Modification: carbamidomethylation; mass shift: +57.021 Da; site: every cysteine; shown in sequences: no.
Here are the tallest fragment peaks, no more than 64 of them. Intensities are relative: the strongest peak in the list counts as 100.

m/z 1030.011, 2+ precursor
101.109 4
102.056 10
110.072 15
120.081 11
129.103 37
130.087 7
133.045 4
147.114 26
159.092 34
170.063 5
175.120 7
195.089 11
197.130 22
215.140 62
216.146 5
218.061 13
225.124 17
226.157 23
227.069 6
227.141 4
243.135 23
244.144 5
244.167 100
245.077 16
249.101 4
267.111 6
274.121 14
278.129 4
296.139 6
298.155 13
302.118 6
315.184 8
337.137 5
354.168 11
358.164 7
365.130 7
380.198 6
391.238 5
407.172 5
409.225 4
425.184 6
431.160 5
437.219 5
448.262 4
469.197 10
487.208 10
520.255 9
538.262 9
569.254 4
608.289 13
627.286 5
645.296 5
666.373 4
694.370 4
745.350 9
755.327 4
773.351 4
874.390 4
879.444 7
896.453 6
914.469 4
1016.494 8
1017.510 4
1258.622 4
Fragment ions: 244.167 is y2; 215.140 is a2; 129.103 is y1-H2O; 159.092 is imm(W); 147.114 is y1; 226.157 is y2-H2O; 243.135 is b2; 225.124 is b2-H2O; 245.077 is int(ED); 110.072 is imm(H); 274.121 is int(IC); 218.061 is int(CG); 608.289 is y5; 120.081 is imm(F); 354.168 is b3-H2O; 195.089 is int(HG); 469.197 is b4-H2O; 487.208 is b4; 102.056 is a1; 1016.494 is y9; 315.184 is int(WK); 130.087 is y1-NH3; 365.130 is int(CGF); 879.444 is y8; 358.164 is int(LED); 267.111 is int(EH); 896.453 is b7-H2O; 380.198 is int(LEH); 296.139 is int(HGT); 227.069 is int(ED-H2O); 425.184 is int(EHGT); 431.160 is int(EDW); 391.238 is y3; 216.146 is a2 isotope; 437.219 is int(LEHG); 133.045 is imm(C(cam)); 914.469 is b7; 249.101 is int(EH-H2O); 227.141 is y2-NH3; 448.262 is y4; 101.109 is imm(K); 1258.622 is y11
Top candidate: ELEDWKLEHGTICGFPK 99%
PTMs: only the fixed ones | Formula: C93H139N23O28S | Backbone bonds with an ion: 11 of 16 | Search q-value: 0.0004

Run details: Organisms in this study: Rattus norvegicus and Clonorchis sinensis. Experimental condition: time: adult stage. Proteins were proteolysed with trypsin. Instrument of acquisition: LTQ Orbitrap Elite.